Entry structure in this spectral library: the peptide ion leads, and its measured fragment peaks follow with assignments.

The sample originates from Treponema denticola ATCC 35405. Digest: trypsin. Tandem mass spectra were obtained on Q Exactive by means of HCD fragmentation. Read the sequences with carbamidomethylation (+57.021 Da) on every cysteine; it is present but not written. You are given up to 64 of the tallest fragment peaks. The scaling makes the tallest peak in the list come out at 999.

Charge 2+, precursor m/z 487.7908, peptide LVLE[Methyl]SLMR
120.081 319
128.107 38
129.102 512
130.086 142
136.076 257
141.102 47
142.086 34
143.118 41
146.096 34
147.113 206
155.119 36
158.092 91 y1-NH3
159.092 46
167.119 39
169.134 48
171.114 42
173.129 71 internal SL-CO
174.070 38
175.119 393 y1
183.113 110 internal SL-H2O
183.149 154
185.130 55
185.165 999 a2
187.108 54
195.113 86
197.129 80
200.139 79
201.124 83 internal SL
204.135 54
211.108 64
211.144 165
213.087 35 internal E[Methyl]S-H2O
213.160 384 b2
215.139 44
217.135 89
227.139 73
228.134 95
229.155 209 internal LE[Methyl]-CO
231.097 43 internal E[Methyl]S
243.134 52
245.131 44 y4-NH3++
257.150 112 internal LE[Methyl]
258.145 40
260.197 40
289.133 179 y2-NH3
294.181 157
296.197 64
306.160 60 y2
318.178 49
326.171 119 internal LE[Methyl]S-H2O
344.182 140 internal LE[Methyl]S
345.225 56
358.213 41
402.215 44 y3-NH3
419.244 48 y3
504.319 114
506.276 378 y4
631.325 45 y5-H2O
649.334 416 y5
744.409 45 y6-H2O
745.394 46 y6-NH3
762.418 997 y6
765.392 47
861.487 146 y7
Confidence in the match: fairly high, 90%

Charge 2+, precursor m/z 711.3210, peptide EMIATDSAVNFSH
120.081 195 immonium F
129.103 543
130.087 170
133.043 75
136.076 325
141.102 123
146.060 78
147.113 215
155.082 69 internal AT-H2O
156.077 699 y1
157.134 115 internal IA-CO
167.082 361
169.097 79
173.092 97 internal AT
174.055 107
175.119 184
183.150 80
185.092 647
185.128 118 internal IA
197.165 86
214.119 66 internal VN
215.086 87
217.082 66 internal TD
217.137 95
220.109 62
225.099 186 y2-H2O
226.120 126
233.096 999 a2
243.080 175 b2-H2O
243.109 460 y2
256.092 77
258.145 64 internal SAV
261.091 846 b2
262.119 79 internal NF
265.118 88
270.109 77
293.114 129
304.113 58 internal TDS
328.169 121
356.164 219 b3-H2O
357.137 82
370.173 61
374.174 93 b3
375.148 67
390.177 192 y3
425.176 72
446.233 90
485.309 170
487.197 82 y4-NH3
504.220 350 y4
524.248 65
603.290 140 y5
674.327 60 y6
761.359 123 y7
779.445 85
780.448 120
876.386 81 y8
879.522 76
977.440 95 y9
980.566 111
1048.468 109 y10
1086.569 70
1165.638 60
1252.669 107
Confidence in the match: high, 99%